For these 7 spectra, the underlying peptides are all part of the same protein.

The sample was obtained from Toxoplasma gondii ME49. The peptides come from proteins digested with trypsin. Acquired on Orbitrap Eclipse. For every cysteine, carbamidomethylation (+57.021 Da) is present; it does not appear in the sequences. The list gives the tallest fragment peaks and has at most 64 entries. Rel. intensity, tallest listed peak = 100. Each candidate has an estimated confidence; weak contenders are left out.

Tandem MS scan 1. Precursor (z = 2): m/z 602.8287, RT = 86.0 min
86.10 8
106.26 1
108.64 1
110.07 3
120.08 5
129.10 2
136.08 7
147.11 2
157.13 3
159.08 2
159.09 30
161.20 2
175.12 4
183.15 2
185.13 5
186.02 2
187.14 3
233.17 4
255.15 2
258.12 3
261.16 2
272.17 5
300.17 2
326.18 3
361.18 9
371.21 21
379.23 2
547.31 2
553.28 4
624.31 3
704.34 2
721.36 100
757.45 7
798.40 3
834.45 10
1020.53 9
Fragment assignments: immonium L/I 86.10 | immonium F 120.08 | a2 157.13 | immonium W 159.09 | y1 175.12 | b2 185.13 | internal AW 258.12 | y7²⁺ 361.18 | b3 371.21 | y5 553.28 | y6 624.31 | y7 721.36 | y8 834.45 | y9 1020.53
Proposed peptides:
1. LAWLPAFSSGR - secure

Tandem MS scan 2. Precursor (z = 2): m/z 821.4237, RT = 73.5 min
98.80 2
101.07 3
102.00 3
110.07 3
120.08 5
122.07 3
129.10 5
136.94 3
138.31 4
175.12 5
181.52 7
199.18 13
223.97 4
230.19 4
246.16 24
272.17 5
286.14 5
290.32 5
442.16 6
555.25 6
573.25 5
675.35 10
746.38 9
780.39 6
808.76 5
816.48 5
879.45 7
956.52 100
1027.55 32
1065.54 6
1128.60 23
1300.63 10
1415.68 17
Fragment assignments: y1 175.12 | a2 199.18 | y2 246.16 | internal LDG 286.14 | y7 675.35 | y8 746.38 | y10 956.52 | y11 1027.55 | y12 1128.60 | y14 1300.63 | y15 1415.68
Proposed peptides:
1. LLDGDTAPLASGLGDAR - secure

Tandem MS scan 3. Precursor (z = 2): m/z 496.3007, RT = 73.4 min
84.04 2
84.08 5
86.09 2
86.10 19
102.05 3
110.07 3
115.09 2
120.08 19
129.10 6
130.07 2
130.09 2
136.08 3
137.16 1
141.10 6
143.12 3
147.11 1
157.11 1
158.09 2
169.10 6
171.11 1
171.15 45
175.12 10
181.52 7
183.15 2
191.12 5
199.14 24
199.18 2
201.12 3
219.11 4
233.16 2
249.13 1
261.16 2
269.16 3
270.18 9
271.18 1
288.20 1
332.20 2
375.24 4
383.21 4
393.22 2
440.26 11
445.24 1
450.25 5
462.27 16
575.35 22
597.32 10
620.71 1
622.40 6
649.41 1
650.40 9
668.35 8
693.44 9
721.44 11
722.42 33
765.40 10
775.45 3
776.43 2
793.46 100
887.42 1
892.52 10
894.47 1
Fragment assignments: immonium L/I 86.10 | immonium F 120.08 | internal VA-CO 143.12 | y1-H2O 157.11 | y1-NH3 158.09 | internal VA 171.11 | a2 171.15 | y1 175.12 | internal AF-CO 191.12 | b2 199.14 | internal LS 201.12 | internal AF 219.11 | internal FL-CO 233.16 | internal FL 261.16 | b3 270.18 | y2-NH3 271.18 | y2 288.20 | y3 375.24 | y4-NH3 445.24 | y4 462.27 | y5 575.35 | y6 722.42 | y7-H2O 775.45 | y7-NH3 776.43 | y7 793.46 | y8 892.52
Proposed peptides:
1. VVAFLSSLR - secure

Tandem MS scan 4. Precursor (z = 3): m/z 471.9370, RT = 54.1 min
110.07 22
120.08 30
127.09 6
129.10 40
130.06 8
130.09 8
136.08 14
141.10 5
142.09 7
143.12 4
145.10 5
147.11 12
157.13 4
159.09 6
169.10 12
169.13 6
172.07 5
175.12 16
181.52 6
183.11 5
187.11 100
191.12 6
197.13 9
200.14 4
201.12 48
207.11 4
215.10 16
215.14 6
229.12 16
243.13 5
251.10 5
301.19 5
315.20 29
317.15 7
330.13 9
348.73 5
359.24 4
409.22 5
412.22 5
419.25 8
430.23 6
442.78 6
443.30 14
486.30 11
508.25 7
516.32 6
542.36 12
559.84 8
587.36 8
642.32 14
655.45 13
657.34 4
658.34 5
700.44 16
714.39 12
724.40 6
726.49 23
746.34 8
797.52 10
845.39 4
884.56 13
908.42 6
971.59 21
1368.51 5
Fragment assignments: y1-H2O 129.10 | y1-NH3 130.09 | internal PA-CO 141.10 | y1 147.11 | internal PA 169.10 | a2 187.11 | y2-H2O 200.14 | y2-NH3 201.12 | b2 215.10 | internal DL 229.12 | y3 315.20 | internal SSAA 317.15 | b3 330.13 | y9²⁺ 442.78 | y4 443.30 | y10²⁺ 486.30 | y5 542.36 | y6 655.45 | y7 726.49 | y8 797.52 | y9 884.56 | y10 971.59
Proposed peptides:
1. DVDLSSAALVKPAK - secure

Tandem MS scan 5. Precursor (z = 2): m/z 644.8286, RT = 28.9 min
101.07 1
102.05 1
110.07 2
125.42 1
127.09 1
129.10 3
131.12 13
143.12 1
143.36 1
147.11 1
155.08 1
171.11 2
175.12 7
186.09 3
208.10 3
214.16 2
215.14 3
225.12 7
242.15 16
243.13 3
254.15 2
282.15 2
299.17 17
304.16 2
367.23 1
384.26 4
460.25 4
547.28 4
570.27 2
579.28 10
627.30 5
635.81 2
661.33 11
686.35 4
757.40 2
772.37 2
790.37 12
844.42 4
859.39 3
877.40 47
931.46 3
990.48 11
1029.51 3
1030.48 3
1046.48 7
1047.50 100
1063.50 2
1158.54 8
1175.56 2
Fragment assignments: immonium Q 101.07 | immonium E 102.05 | internal GL-CO 143.12 | internal GL 171.11 | y1 175.12 | internal QG 186.09 | a2 214.16 | b2-NH3 225.12 | b2 242.15 | b3-NH3 282.15 | b3 299.17 | y2 304.16 | y4 460.25 | y5 547.28 | y11-H2O²⁺ 579.28 | y6 661.33 | y7 790.37 | y8-H2O 859.39 | y8 877.40 | y9 990.48 | y10-NH3 1030.48 | y10 1047.50 | y11-NH3 1158.54 | y11 1175.56
Proposed peptides:
1. LQGLSENSGVER - secure

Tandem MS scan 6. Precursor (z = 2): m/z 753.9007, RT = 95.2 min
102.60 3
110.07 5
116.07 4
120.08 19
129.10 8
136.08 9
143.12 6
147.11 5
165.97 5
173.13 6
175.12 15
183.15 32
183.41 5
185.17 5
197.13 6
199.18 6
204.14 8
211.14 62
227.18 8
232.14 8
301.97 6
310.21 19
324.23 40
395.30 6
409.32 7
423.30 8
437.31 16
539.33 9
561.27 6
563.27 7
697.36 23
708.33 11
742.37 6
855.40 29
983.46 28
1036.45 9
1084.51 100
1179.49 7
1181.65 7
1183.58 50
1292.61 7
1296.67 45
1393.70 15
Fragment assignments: immonium F 120.08 | y1 175.12 | a2 183.15 | b2 211.14 | y2 232.14 | internal PLV 310.21 | b3 324.23 | a4 395.30 | b4 423.30 | y5 561.27 | y12²⁺ 697.36 | y6 708.33 | y7 855.40 | y8 983.46 | y9 1084.51 | y10 1183.58 | y11 1296.67
Proposed peptides:
1. IPLVTQFFAEEGR - secure

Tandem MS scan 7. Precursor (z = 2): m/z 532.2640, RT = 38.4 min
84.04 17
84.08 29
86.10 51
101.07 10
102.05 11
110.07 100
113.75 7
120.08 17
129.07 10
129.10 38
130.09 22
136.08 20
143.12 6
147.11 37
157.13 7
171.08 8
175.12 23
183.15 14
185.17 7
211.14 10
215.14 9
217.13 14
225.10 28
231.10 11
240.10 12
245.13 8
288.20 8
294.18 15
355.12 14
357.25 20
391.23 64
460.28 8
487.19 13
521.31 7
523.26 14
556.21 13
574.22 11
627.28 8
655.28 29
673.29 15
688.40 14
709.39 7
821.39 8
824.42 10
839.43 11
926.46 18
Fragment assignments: immonium K-NH3 84.08 | immonium H 110.07 | immonium F 120.08 | y1-H2O 129.10 | y1-NH3 130.09 | y1 147.11 | internal PF-CO 217.13 | b2 225.10 | internal PF 245.13 | y2 294.18 | y3 391.23 | b4 487.19 | precursor-H2O²⁺ 523.26 | b5-H2O 556.21 | b5 574.22 | b6-H2O 655.28 | b6 673.29 | y7 839.43 | y8 926.46
Proposed peptides:
1. HSFDSVPFK - secure

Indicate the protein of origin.
ubiquitinyl hydrolase 1 (TGME49_315860, S8ETM4).